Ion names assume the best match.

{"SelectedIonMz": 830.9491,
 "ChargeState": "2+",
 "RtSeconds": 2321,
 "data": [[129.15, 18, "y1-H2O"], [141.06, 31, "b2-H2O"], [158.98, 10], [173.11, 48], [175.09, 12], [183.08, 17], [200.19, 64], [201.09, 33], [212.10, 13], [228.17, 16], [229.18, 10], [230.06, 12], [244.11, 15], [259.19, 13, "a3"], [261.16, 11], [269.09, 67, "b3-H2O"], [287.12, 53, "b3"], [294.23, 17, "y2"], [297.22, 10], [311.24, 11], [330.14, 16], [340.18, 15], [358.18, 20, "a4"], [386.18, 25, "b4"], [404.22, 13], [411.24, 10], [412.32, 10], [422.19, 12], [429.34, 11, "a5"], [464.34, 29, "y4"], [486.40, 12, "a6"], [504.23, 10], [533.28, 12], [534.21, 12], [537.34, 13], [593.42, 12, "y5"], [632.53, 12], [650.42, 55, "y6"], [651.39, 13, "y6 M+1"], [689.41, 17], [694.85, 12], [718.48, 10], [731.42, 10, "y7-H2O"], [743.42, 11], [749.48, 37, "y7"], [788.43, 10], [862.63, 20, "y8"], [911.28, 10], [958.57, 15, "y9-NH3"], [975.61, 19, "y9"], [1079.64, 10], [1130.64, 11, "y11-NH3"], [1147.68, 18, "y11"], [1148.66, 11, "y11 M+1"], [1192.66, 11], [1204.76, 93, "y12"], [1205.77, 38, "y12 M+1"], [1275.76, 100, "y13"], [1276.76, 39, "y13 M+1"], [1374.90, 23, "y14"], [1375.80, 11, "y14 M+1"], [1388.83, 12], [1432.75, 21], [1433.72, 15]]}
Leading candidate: GTQVAGGDLLVGEGIFK
Match confidence: 99%
Modifications: none | Molecular formula: C74H121N19O24 | Theoretical neutral mass: 1659.8832 Da | Cleavage: one end was not made by the enzyme

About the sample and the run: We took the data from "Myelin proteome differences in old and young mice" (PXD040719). The sample was taken from Mus musculus. enzyme=trypsin. Acquired on Orbitrap Fusion Lumos with HCD. The fragment scans are low resolution (about ±0.5 m/z).